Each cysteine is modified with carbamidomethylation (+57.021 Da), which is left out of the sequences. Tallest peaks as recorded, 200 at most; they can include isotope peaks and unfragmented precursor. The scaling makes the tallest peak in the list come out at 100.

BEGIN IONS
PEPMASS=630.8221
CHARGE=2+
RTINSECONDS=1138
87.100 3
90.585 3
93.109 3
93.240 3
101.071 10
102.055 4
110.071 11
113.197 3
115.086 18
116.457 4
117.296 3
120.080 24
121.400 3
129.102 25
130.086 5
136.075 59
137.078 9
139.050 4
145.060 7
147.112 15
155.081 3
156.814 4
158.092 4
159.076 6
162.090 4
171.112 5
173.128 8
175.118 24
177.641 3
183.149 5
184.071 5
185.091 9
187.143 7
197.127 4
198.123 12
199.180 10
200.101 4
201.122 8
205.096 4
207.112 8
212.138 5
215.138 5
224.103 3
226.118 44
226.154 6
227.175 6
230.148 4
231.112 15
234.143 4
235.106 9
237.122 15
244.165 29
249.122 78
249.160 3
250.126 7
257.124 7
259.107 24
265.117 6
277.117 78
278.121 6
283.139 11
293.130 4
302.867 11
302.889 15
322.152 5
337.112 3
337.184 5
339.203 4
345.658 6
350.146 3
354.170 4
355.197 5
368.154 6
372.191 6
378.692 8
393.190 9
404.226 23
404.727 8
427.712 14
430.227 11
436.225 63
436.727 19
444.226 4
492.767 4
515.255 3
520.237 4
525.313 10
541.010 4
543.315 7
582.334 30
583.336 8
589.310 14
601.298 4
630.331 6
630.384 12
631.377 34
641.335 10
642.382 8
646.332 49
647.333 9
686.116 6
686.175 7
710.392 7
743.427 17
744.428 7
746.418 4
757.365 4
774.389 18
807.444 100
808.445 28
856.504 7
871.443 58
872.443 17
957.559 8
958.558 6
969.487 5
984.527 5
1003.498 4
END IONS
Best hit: EFLPQGPVAM(ox)R
Probability correct: 99%
Not ruled out: -
Elemental formula: C56H89N15O16S | Theoretical neutral mass: 1259.6332 Da | Error: -2.9 ppm | Intensity explained: 53% | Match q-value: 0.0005 | Protein match: Methylglutaconyl-CoA hydratase, mitochondrial (Auh, Q9JLZ3) | Position in protein: 252-262 | Residues whose order the peaks leave open: E1-F2, P7-V8
Annotated peaks:
  101.071 imm(Q)
  102.055 a1
  120.080 imm(F)
  158.092 y1-17
  175.118 y1
  249.122 a2
  250.126 a2 M+1
  259.107 b2-18
  277.117 b2
  278.121 b2 M+1
  283.139 int. PQG
  322.152 y2
  339.203 int. LPQ
  372.191 b3-18
  393.190 y3
  404.226 y8-64^2+
  404.727 y8-64^2+ M+1
  427.712 y8-17^2+
  436.225 y8^2+
  436.727 y8^2+ M+1
  492.767 y9^2+
  525.313 y5-64
  582.334 y6-64
  583.336 y6-64 M+1
  589.310 y5
  646.332 y6
  647.333 y6 M+1
  710.392 y7-64
  757.365 y7-17
  774.389 y7
  807.444 y8-64
  808.445 y8-64 M+1
  871.443 y8
  872.443 y8 M+1
  984.527 y9

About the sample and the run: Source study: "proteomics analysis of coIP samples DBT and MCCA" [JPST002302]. The material is from Mus musculus. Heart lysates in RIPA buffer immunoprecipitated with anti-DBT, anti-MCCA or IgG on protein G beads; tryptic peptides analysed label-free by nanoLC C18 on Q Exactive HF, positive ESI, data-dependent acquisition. The sample: genotype: wild type; treatment: anti-MCCA antibody pull-down. For digestion, trypsin was used. Precursor fragmentation: HCD.